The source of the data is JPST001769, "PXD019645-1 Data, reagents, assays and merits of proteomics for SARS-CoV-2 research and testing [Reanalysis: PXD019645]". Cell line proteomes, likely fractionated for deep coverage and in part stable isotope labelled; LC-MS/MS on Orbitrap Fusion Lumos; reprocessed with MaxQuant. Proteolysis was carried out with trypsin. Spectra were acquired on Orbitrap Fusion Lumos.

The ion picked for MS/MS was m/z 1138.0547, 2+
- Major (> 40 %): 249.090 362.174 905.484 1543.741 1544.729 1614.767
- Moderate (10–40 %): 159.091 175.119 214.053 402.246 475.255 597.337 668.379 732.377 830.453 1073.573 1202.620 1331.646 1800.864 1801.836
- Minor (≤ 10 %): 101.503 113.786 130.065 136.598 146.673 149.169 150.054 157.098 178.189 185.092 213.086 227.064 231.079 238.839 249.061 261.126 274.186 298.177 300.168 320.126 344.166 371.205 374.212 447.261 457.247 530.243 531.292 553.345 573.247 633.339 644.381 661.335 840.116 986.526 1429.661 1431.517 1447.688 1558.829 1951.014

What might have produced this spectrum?
1) TM[+15.9949]ILWAPDEESGVWLEQVR 99%

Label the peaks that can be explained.
- 157.098: internal GV
- 159.091: immonium W
- 175.119: y1
- 185.092: b2-64
- 213.086: internal PD
- 231.079: b2-18
- 249.090: b2
- 261.126: internal M[+15.9949]I
- 274.186: y2
- 298.177: b3-64
- 300.168: internal LW
- 344.166: b3-18
- 362.174: b3
- 371.205: internal LWA
- 374.212: internal M[+15.9949]IL
- 402.246: y3
- 447.261: a4
- 457.247: b4-18
- 475.255: b4
- 531.292: y4
- 597.337: b5-64
- 633.339: a5
- 644.381: y5
- 661.335: b5
- 668.379: b6-64
- 732.377: b6
- 830.453: y6
- 986.526: y8
- 1073.573: y9
- 1202.620: y10
- 1331.646: y11
- 1429.661: y12-17
- 1543.741: y13
- 1614.767: y14
- 1800.864: y15

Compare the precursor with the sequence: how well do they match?
Expected m/z 1138.0568; deviation -1.9 ppm.

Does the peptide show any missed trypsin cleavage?
Missed cleavages: none.

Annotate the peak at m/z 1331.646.
The signal at m/z 1331.646 is annotated y11: the last 11 residues (EESGVWLEQVR), charge 1+.

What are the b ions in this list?
b2, b3, b4, b5 and b6.